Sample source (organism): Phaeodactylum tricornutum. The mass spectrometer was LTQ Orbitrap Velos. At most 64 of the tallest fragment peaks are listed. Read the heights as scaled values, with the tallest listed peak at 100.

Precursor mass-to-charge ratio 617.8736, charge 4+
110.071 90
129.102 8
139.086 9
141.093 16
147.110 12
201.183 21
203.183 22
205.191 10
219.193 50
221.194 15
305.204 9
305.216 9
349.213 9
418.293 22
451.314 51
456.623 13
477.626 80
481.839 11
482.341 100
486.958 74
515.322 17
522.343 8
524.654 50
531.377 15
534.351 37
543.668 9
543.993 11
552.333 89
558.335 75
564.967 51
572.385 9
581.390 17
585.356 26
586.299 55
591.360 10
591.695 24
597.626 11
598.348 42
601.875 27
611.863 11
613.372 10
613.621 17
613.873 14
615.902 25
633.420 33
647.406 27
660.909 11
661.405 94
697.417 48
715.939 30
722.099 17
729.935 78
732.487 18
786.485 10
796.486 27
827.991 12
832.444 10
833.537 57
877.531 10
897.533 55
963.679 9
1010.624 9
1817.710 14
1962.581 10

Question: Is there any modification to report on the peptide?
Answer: Yes, list an iTRAQ 8-plex tag on the N-terminus, an iTRAQ 8-plex tag on K3, carbamidomethylation on C6, oxidation on M12 and an iTRAQ 8-plex tag on K13.

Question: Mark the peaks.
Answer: {"y_1 +K[iTRAQ8plex]": 451.314, "y_2 +M[Oxidation]": 598.348, "y_3 +V": 697.417, "y_3²⁺": 349.213, "y_4 +V": 796.486, "y_5 +T": 897.533, "y_6 +I": 1010.624, "b_1 +[iTRAQ8plex]-I": 418.293, "b_2 +L": 531.377, "b_3 +K[iTRAQ8plex]": 963.679, "b_3²⁺": 482.341, "b_5²⁺ +PT": 581.390, "b_6²⁺ +C[Carbamidomethyl]": 661.405, "b_7²⁺ +H": 729.935, "b_7³⁺": 486.958, "b_8³⁺ +I": 524.654, "b_9³⁺ +T": 558.335, "b_10³⁺ +V": 591.360, "y_2-CH4SO": 534.351, "y_3-CH4SO": 633.420, "y_4-CH4SO": 732.487, "y_5-CH4SO": 833.537, "b_5-H2O²⁺": 572.385, "b_9-H2O²⁺": 827.991, "b_10-H2O²⁺": 877.531, "prec-CH4SO⁴⁺": 601.875, "prec-H2O⁴⁺": 613.372, "prec-NH3⁴⁺": 613.621, "imm. H": 110.071, "whole tag": 305.216, "prec-NH3⁴⁺ 13C": 613.873}

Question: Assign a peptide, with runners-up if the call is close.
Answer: [iTRAQ8plex]-ILK[iTRAQ8plex]PTC[Carbamidomethyl]HITVVM[Oxidation]K[iTRAQ8plex]
Reliability: very high, 99%